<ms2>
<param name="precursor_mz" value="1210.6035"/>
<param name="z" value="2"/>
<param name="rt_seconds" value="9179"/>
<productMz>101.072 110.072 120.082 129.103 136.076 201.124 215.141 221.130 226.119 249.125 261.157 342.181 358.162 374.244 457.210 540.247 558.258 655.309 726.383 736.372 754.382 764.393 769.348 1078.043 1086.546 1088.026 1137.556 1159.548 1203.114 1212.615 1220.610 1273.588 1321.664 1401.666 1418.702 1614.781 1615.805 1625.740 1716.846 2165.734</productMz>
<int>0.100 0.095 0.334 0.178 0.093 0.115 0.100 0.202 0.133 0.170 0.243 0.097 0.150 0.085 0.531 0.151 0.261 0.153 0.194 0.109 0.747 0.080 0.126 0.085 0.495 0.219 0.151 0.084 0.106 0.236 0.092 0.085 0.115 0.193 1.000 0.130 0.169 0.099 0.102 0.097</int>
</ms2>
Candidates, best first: {"TFPPFDTPVPPSPFENEFLNK": "strong, 90%"}
Theoretical neutral mass: 2419.1736 Da | Error: +7.8 ppm | Cleavages seen: 7 of 20 | Measured neutral mass: 2419.192 Da | Order taken from the database: T1-F2, P3-V9, P11-S12, P13-E15, N16-F18, N20-K21
Fragment matches: 120.082 immonium F; 129.103 y1-H2O; 221.130 a2; 249.125 b2; 261.157 y2; 342.181 int FPP; 374.244 y3; 457.210 int PPFD; 558.258 int PPFDT; 655.309 int PPFDTP; 764.393 y6; 1078.043 y19-NH3++; 1086.546 y19++; 1137.556 y9; 1321.664 y11; 1401.666 y12-NH3; 1418.702 y12

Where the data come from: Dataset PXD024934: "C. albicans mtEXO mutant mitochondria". Sample source (organism): Candida albicans. Recorded for this sample: material: isolated mitochondria; extract: FASP trypsin digest. Protein digestion was performed with trypsin. MS instrument: LTQ Orbitrap Elite | fragmentation: HCD.